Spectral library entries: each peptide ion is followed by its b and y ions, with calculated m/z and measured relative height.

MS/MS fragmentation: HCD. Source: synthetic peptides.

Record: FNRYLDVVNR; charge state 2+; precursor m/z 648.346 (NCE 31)
#1 (175.12 491) y1
#2 (388.23 51) y3
#3 (418.22 144) b3
#4 (487.30 1000) y4
#5 (517.79 79) y8 2+
#6 (602.33 183) y5
#7 (694.37 53) b5
#8 (715.41 241) y6
#9 (809.39 945) b6
#10 (878.47 393) y7
#11 (908.46 256) b7
#12 (1007.53 143) b8
#13 (1121.57 217) b9

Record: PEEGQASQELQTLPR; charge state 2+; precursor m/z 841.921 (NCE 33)
#1 (175.12 222) y1
#2 (227.10 1000) b2
#3 (272.17 780) y2
#4 (356.15 512) b3
#5 (385.26 268) y3
#6 (413.17 212) b4
#7 (486.30 288) y4
#8 (541.23 250) b5
#9 (612.26 154) b6
#10 (614.36 288) y5
#11 (699.29 30) b7
#12 (727.45 420) y6
#13 (793.39 47) y14 2+
#14 (827.35 43) b8
#15 (856.49 314) y7
#16 (956.40 47) b9
#17 (984.55 382) y8
#18 (1069.48 60) b10
#19 (1071.58 947) y9
#20 (1142.62 834) y10
#21 (1270.68 152) y11
#22 (1327.70 517) y12
#23 (1456.74 392) y13
#24 (1585.78 91) y14

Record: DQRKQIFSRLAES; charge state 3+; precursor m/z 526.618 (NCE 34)
#1 (106.05 428) y1
#2 (244.09 59) b2
#3 (264.65 55) b4 2+
#4 (328.68 351) b5 2+
#5 (385.22 234) b6 2+
#6 (400.19 90) b3
#7 (458.75 29) b7 2+
#8 (528.29 355) b4
#9 (575.31 99) y5
#10 (580.32 90) b9 2+
#11 (636.86 68) b10 2+
#12 (656.35 248) b5
#13 (662.35 664) y6
#14 (667.88 213) y11 2+
#15 (672.38 208) b11 2+
#16 (736.90 435) b12 2+
#17 (809.42 1000) y7
#18 (922.50 372) y8
#19 (1050.56 31) y9